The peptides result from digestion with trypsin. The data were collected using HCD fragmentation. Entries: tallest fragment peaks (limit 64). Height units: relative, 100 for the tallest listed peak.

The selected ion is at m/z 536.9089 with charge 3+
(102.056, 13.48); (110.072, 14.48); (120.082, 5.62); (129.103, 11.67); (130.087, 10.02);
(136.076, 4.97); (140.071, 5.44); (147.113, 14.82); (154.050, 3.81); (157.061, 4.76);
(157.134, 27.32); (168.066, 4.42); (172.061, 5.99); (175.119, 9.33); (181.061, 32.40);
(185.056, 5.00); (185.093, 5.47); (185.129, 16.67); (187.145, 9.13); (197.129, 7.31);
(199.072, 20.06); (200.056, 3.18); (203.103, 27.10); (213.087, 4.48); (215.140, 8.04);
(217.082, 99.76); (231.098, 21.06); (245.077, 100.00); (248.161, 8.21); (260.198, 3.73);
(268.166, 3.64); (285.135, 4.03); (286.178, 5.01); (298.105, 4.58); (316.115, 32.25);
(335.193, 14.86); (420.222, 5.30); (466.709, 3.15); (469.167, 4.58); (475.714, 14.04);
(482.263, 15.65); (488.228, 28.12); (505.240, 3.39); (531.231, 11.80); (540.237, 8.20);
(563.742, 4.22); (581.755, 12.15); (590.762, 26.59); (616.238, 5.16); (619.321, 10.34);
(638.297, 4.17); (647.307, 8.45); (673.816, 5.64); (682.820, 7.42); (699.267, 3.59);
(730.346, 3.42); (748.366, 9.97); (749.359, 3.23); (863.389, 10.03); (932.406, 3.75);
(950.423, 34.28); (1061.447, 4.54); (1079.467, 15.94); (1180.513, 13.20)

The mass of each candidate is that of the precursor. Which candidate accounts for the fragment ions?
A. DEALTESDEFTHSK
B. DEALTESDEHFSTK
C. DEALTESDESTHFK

B.

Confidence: 99%
Fragment annotation: 102.056 (imm(E)), 110.072 (imm(H)), 120.082 (imm(F)), 129.103 (y1-H2O), 130.087 (y1-NH3), 147.113 (y1), 157.134 (AL-CO internal), 185.129 (AL internal), 187.145 (LT-CO internal), 197.129 (LT-H2O internal), 203.103 (TE-CO internal), 213.087 (TE-H2O internal), 215.140 (LT internal), 217.082 (a2), 231.098 (TE internal), 245.077 (b2), 248.161 (y2), 268.166 (ALT-H2O internal), 285.135 (HF internal), 286.178 (ALT internal), 298.105 (b3-H2O), 316.115 (b3), 335.193 (y3), 466.709 (y8-H2O++), 469.167 (SDEH internal), 475.714 (y8++), 482.263 (y4), 531.231 (parent-NH3+++), 540.237 (y9++), 581.755 (y10-H2O++), 590.762 (y10++), 619.321 (y5), 638.297 (y11-H2O++), 647.307 (y11++), 673.816 (y12-H2O++), 682.820 (y12++), 748.366 (y6), 863.389 (y7), 932.406 (y8-H2O), 950.423 (y8), 1061.447 (y9-H2O), 1079.467 (y9), 1180.513 (y10)